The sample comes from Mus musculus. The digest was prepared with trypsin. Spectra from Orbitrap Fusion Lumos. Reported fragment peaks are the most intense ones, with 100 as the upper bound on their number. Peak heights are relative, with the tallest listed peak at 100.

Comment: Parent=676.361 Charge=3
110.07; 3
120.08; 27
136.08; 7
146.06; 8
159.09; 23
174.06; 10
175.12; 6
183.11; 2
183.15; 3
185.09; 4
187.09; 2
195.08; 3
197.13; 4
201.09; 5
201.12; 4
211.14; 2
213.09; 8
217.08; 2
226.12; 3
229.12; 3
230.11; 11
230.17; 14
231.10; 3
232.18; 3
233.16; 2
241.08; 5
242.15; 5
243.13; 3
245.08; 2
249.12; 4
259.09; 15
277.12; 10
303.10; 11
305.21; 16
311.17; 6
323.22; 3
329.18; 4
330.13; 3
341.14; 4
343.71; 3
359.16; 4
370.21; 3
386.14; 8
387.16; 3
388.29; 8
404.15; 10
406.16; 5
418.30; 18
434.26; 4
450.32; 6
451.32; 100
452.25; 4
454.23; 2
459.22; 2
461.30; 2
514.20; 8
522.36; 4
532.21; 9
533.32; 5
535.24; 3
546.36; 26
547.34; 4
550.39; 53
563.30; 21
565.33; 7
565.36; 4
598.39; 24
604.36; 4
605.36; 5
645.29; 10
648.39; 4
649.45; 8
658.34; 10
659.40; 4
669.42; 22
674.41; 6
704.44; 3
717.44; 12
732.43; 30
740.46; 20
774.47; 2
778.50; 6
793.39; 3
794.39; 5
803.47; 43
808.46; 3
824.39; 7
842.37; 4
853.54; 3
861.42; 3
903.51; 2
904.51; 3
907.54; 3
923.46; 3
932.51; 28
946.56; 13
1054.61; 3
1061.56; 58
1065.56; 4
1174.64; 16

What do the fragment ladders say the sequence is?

For precursor m/z 676.361 and charge 3+: neutral mass 2026.061 Da.

The y ladder begins at 19.018 (water plus a proton) and is read from the C-terminus:
y1 451.32: +432.30 = K(+304.21)
y2 550.39: +99.07 = V
y3 649.45: +99.06 = V
y4 778.50: +129.05 = E
y5 907.54: +129.04 = E
y6 1054.61: +147.07 = F
The gap from the last y ion to the whole peptide (MH+) is 972.46, which corresponds to residues left unassigned

b ions, from the N-terminus, starting at a proton (1.007):
b1 174.06: +173.05 = M with the terminal +42.01
b2 303.10: +129.04 = E
b3 404.15: +101.05 = T
b4 532.21: +128.06 = Q
b5 645.29: +113.08 = L/I

Given the precursor mass, the b ion at 645.29 and the y ion at 1054.61 break bonds that are 328.18 apart: residues left unassigned

These steps get as far as [Acetyl]-METQL<gap 328.18>FEEVVK[TMTpro], leaving the gaps open. Leu and Ile weigh the same, so both are written L.

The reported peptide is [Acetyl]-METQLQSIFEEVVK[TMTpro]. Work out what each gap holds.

328.18 = QSI (calculated 328.175)
Whole peptide: calculated 2026.062 Da, measured 2026.061.

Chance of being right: 0.99
Labelled peaks: imm F (120.08), a1 (146.06), b1 (174.06), b2 (303.10), whole tag (305.21), internal-LQS-18 (311.17), internal-LQS (329.18), internal-ETQ-18 (341.14), internal-ETQ (359.16), internal-QLQ (370.21), b3-18 (386.14), b3 (404.15), internal-FEE (406.16), y1 (451.32), b4-18 (514.20), b4 (532.21), y2 (550.39), b5 (645.29), y3 (649.45), y4 (778.50), b7-18 (842.37), y5 (907.54), y6 (1054.61)